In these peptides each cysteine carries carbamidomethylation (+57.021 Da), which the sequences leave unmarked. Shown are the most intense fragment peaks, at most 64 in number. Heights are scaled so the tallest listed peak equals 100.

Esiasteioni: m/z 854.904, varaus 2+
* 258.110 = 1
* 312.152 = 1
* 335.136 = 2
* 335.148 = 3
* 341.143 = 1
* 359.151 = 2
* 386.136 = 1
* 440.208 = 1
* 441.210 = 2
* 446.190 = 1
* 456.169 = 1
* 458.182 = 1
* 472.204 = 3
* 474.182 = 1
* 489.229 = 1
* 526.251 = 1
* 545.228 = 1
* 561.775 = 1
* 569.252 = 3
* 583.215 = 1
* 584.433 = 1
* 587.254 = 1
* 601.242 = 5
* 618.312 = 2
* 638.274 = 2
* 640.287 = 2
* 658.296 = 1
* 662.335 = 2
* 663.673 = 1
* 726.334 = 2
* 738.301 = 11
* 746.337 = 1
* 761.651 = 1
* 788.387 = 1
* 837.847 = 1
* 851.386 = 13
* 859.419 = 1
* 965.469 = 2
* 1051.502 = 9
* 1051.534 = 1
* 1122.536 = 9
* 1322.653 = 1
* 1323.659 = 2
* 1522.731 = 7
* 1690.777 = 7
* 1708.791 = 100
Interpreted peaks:
335.148 y2 +CR
472.204 y3 +H
601.242 y4 +E
738.301 y5 +H
851.386 y6 +L
1051.502 y8 +SL
526.251 y8(2+)
1122.536 y9 +A
561.775 y9(2+)
618.312 y10(2+) +L
1322.653 y11 +S
1522.731 y13 +AE
258.110 b3 +ADA
474.182 b5 +ES
587.254 b6 +L
658.296 b7 +A
456.169 b5-H2O
569.252 b6-H2O
640.287 b7-H2O
1708.791 parent
Interpretation: ADAESLASLLHEHCR - high, 99%
Chemical formula: C70H113N23O25S | Explained intensity: 81% | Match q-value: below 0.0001 | Species: Bos taurus | Order not shown by the fragments: A1-D2, S8-L9, C14-R15

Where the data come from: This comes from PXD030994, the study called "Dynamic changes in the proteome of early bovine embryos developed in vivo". Species sampled: Bos taurus. Sample details: strain: Holstein (donor dams); material: pooled embryos; setting: developed in vivo; time: 8-12 cell stage. The digesting enzyme was trypsin. The experiment used timsTOF Pro as its mass spectrometer.